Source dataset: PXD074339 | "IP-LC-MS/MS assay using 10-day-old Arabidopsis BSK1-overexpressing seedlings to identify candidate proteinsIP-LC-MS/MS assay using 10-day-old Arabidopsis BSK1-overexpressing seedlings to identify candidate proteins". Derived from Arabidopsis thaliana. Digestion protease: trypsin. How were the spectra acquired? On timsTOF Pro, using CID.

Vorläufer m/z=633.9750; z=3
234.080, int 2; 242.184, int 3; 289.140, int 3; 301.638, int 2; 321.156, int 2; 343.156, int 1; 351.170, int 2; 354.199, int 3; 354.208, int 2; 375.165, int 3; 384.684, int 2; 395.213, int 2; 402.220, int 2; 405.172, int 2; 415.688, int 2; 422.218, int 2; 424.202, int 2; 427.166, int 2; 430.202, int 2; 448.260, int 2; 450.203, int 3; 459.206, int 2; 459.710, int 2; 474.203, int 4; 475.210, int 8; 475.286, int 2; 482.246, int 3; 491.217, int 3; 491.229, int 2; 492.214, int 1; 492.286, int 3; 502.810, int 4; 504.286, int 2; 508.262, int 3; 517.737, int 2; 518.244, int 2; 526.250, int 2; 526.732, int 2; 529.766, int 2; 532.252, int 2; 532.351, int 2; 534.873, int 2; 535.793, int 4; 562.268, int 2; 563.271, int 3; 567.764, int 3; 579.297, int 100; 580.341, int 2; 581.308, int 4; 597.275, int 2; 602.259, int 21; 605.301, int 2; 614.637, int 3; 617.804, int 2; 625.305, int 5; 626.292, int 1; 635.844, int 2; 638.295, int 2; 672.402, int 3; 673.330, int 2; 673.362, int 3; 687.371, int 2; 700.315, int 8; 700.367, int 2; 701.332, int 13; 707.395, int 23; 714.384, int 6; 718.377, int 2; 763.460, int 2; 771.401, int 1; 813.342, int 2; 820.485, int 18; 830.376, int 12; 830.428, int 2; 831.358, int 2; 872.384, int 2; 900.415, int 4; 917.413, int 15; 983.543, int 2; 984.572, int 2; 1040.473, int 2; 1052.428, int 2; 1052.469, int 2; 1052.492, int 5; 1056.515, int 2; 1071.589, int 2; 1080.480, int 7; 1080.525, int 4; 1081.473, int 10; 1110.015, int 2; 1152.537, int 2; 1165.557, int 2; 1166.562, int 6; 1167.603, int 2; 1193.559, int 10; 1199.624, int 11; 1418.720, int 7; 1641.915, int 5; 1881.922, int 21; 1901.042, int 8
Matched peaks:
- 579.297: y5
- 707.395: y6
- 602.259: b5
- 820.485: y7
- 917.413: b8
- 701.332: b6
- 830.376: b7
- 1199.624: y10
- 1193.559: b10
- 1080.480: b9
- 1418.720: b12
- 474.203: b4
- 535.793: y9²⁺
- 482.246: y4
- 450.203: b8-H2O²⁺
- 354.199: y6²⁺
- 492.286: internal-SYIK
- 415.688: b7²⁺
- 562.268: y5-NH3
- 459.710: b8²⁺ M+1
- 351.170: b6²⁺
- 459.206: b8²⁺
- 301.638: b5²⁺
- 813.342: b7-NH3
- 395.213: y3
- 983.543: y8
- 597.275: b10²⁺
- 771.401: y13²⁺
ID: RSDDQVESYIKPSYGR (99%)
Mods: none
Chemical formula: C81H126N24O29
Theoretical neutral mass: 1898.9123 Da
Mass error: -4.8 ppm
Backbone bonds with an ion: 11 of 15
Protein: Uncharacterized protein At5g39570 (At5g39570, Q9FKA5)
Location: 275-290
Taxon: Arabidopsis thaliana
Observed mass: 1898.903 Da
Peptide ends: one end was not made by the enzyme